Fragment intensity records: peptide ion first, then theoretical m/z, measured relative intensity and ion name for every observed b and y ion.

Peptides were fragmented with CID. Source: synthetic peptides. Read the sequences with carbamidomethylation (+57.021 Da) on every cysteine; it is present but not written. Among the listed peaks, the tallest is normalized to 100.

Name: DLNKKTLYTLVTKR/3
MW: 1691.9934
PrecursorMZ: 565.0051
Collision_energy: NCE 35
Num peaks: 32
175.119 18 y1
229.118 12 b2
252.169 6 y4^2
303.214 6 y2
308.711 9 y5^2
343.161 6 b3
359.235 12 y6^2
404.262 53 y3
407.245 6 b7^2
440.766 18 y7^2
471.256 15 b4
488.777 47 b8^2
497.308 9 y8^2
503.330 100 y4
539.301 18 b9^2
547.832 50 y9^2
595.843 12 b10^2
599.351 9 b5
611.880 41 y10^2
616.414 59 y5
645.377 12 b11^2
675.927 29 y11^2
700.399 9 b6
717.462 62 y6
732.948 62 y12^2
759.948 12 b13^2
789.490 3 y13^2
813.483 9 b7
880.525 15 y7
976.546 12 b8
993.609 3 y8
1094.657 3 y9

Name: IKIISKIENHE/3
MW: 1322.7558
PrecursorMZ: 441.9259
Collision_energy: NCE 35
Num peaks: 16
242.186 6 b2
321.148 2 y5^2
355.270 2 b3
385.196 1 y6^2
399.162 9 y3
428.712 3 y7^2
468.354 3 b4
485.254 14 y8^2
528.205 2 y4
541.796 100 y9^2
555.386 1 b5
588.859 5 b10^2
605.843 9 y10^2
641.289 3 y5
683.481 1 b6
856.416 3 y7

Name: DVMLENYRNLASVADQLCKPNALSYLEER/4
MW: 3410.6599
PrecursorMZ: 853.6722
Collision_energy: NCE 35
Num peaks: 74
304.162 3 y2
346.143 3 b3
398.695 1 y6^2
433.204 8 y3
455.237 3 y7^2
459.227 2 b4
493.914 2 y12^3
511.242 2 b8^2
531.608 2 y13^3
546.288 13 y4
547.777 6 y9^2
568.264 7 b9^2
574.294 2 y14^3
588.270 6 b5
596.304 20 y10^2
612.637 5 y15^3
624.806 20 b10^2
636.316 2 y16^3
660.351 47 y11^2
669.339 5 y17^3
698.349 4 y18^3
702.313 3 b6
703.840 8 b12^2
709.352 31 y5
722.028 4 y19^3
740.367 76 y12^2
741.030 30 b19^3
753.375 16 b13^2
759.723 2 y20^3
773.380 5 b20^3
788.893 29 b14^2
796.384 68 y6
797.737 52 y21^3
811.395 9 b21^3
835.074 100 b22^3
860.938 2 y14^2
865.376 3 b7
872.768 15 b23^3
901.779 33 b24^3
904.125 8 y23^3
909.468 20 y7
910.436 25 b16^2
918.451 77 y15^2
942.140 8 y24^3
953.970 83 y16^2
956.134 9 b25^3
966.978 50 b17^2
980.505 11 y8
985.154 20 y25^3
993.828 12 b26^3
1003.504 16 y17^2
1021.477 6 b8
1022.849 14 y26^3
1036.843 8 b27^3
1047.020 60 y18^2
1066.529 25 y27^3
1079.857 5 b28^3
1082.539 19 y19^2
1094.548 4 y9
1099.552 5 y28^3
1111.041 10 b19^2
1135.520 6 b9
1139.081 3 y20^2
1159.567 5 b20^2
1191.600 8 y10
1196.102 2 y21^2
1216.589 5 b21^2
1248.604 5 b10
1252.107 22 b22^2
1308.649 5 b23^2
1319.695 9 y11
1352.165 1 b24^2
1406.673 1 b12
1505.742 5 b13

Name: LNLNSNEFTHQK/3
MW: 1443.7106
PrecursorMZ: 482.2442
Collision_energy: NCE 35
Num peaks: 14
228.134 12 b2
275.171 1 y2
330.677 2 y5^2
341.218 2 b3
412.230 1 y3
452.220 2 y7^2
455.261 1 b4
495.736 19 y8^2
513.278 2 y4
552.757 18 y9^2
609.299 100 y10^2
649.810 3 b11^2
660.346 2 y5
666.321 41 y11^2

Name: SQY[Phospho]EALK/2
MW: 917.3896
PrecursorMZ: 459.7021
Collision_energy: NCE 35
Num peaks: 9
147.113 3 y1
216.098 25 b2
260.197 3 y2
331.234 6 y3
416.186 8 y6^2
588.170 3 b4
659.207 3 b5
703.306 100 y5
772.291 5 b6

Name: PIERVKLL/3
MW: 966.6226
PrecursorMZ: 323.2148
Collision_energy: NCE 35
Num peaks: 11
132.102 16 y1
211.144 9 b2
245.186 35 y2
248.648 5 b4^2
314.729 11 y5^2
340.187 4 b3
362.229 35 b6^2
379.250 75 y6^2
418.771 40 b7^2
435.792 100 y7^2
595.356 2 b5

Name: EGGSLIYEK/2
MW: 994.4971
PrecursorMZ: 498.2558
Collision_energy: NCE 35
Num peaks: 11
147.113 3 y1
276.155 13 y2
405.224 3 y7^2
439.219 100 y3
444.209 1 b5
552.303 56 y4
557.293 1 b6
665.387 18 y5
752.419 1 y6
809.440 2 y7
849.399 2 b8

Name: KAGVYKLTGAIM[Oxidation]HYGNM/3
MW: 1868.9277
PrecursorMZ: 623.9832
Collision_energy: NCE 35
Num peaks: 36
264.101 4 y2
311.126 2 y5^2
321.123 1 y3
356.229 4 b4
380.739 3 b7^2
384.644 5 y6^2
431.263 4 b8^2
441.186 4 y7^2
459.774 1 b9^2
476.704 3 y8^2
484.186 10 y4
495.293 5 b10^2
505.215 3 y9^2
519.293 6 b5
551.835 6 b11^2
555.739 3 y10^2
612.281 34 y11^2
647.388 7 b6
676.328 3 y12^2
693.882 29 b13^2
757.860 9 y13^2
760.472 6 b7
768.280 11 y6
775.413 22 b14^2
803.924 14 b15^2
807.394 4 y14^2
835.905 33 y15^2
861.519 39 b8
871.424 100 y16^2
881.364 6 y7
918.541 1 b9
952.402 5 y8
989.578 1 b10
1009.423 7 y9
1110.471 4 y10
1223.555 2 y11

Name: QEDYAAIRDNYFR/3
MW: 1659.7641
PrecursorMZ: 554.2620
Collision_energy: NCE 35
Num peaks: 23
175.119 1 y1
258.108 6 b2
322.187 2 y2
373.135 10 b3
435.714 20 y6^2
474.233 4 b8^2
485.251 3 y3
492.257 25 y7^2
527.775 58 y8^2
531.746 2 b9^2
536.199 10 b4
563.294 57 y9^2
588.768 2 b10^2
599.294 3 y4
607.236 5 b5
644.825 44 y10^2
670.299 2 b11^2
678.273 4 b6
702.339 74 y11^2
714.321 4 y5
743.833 1 b12^2
766.860 100 y12^2
791.357 5 b7

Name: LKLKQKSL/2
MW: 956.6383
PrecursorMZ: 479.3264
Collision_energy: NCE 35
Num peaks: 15
219.134 13 y2
242.186 31 b2
347.229 7 y3
355.270 12 b3
358.737 2 y6^2
370.263 44 b6^2
413.779 73 b7^2
422.784 100 y7^2
483.365 2 b4
603.382 25 y5
611.424 5 b5
716.466 92 y6
739.519 30 b6
826.551 1 b7
844.561 4 y7

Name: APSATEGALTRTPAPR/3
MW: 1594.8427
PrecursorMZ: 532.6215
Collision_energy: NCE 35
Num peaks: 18
169.097 4 b2
256.129 3 b3
327.166 3 b4
399.733 3 y7^2
428.214 3 b5
440.262 6 y4
456.275 7 y8^2
491.793 4 y9^2
520.304 24 y10^2
541.309 1 y5
557.257 3 b6
578.801 7 b12^2
584.825 24 y11^2
635.349 59 y12^2
670.868 34 y13^2
685.315 1 b8
714.384 100 y14^2
762.910 10 y15^2

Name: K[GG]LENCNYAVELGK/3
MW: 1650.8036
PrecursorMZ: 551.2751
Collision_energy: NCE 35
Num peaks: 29
204.134 7 y2
273.168 3 y5^2
300.161 2 b4^2
308.687 5 y6^2
317.218 8 y3
356.229 7 b2
380.176 5 b5^2
390.219 9 y7^2
437.198 31 b6^2
446.261 29 y4
447.240 9 y8^2
485.272 6 b3
518.729 95 b7^2
527.255 9 y9^2
545.329 64 y5
584.277 2 y10^2
599.315 4 b4
603.782 10 b9^2
616.366 100 y6
648.798 5 y11^2
668.304 8 b10^2
705.340 3 y12^2
724.846 8 b11^2
753.356 4 b12^2
759.345 4 b5
779.430 24 y7
873.388 26 b6
893.473 5 y8
1036.452 1 b7

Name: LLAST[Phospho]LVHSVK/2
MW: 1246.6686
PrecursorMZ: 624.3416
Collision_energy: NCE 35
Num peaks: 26
227.175 23 b2
246.181 4 y2
285.174 1 y5^2
298.213 12 b3
333.213 21 y3
341.716 3 y6^2
385.245 3 b4
432.223 2 y7^2
458.239 3 b8^2
470.272 38 y4
475.739 8 y8^2
501.755 2 b9^2
511.258 100 y9^2
551.289 6 b10^2
566.259 85 b5
567.800 97 y10^2
569.341 34 y5
679.343 3 b6
682.425 23 y6
778.411 6 b7
863.439 7 y7
915.470 17 b8
950.471 17 y8
1002.502 4 b9
1021.508 40 y9
1101.570 10 b10

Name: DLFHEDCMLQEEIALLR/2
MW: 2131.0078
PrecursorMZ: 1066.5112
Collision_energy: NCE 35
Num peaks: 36
401.287 5 y3
472.324 18 y4
486.280 2 y8^2
513.246 10 b4
585.408 13 y5
642.288 18 b5
645.268 2 b10^2
688.357 1 y11^2
714.451 15 y6
757.315 22 b6
774.311 4 b12^2
810.392 1 y13^2
830.853 2 b13^2
843.493 24 y7
878.921 100 y14^2
917.346 14 b7
922.913 5 b15^2
952.456 40 y15^2
971.552 28 y8
979.455 2 b16^2
1008.998 38 y16^2
1048.386 39 b8
1084.636 29 y9
1161.470 16 b9
1215.677 15 y10
1289.529 11 b10
1375.707 30 y11
1418.572 11 b11
1490.734 42 y12
1547.614 11 b12
1619.777 39 y13
1660.698 12 b13
1731.735 7 b14
1756.836 3 y14
1844.819 6 b15
1957.903 7 b16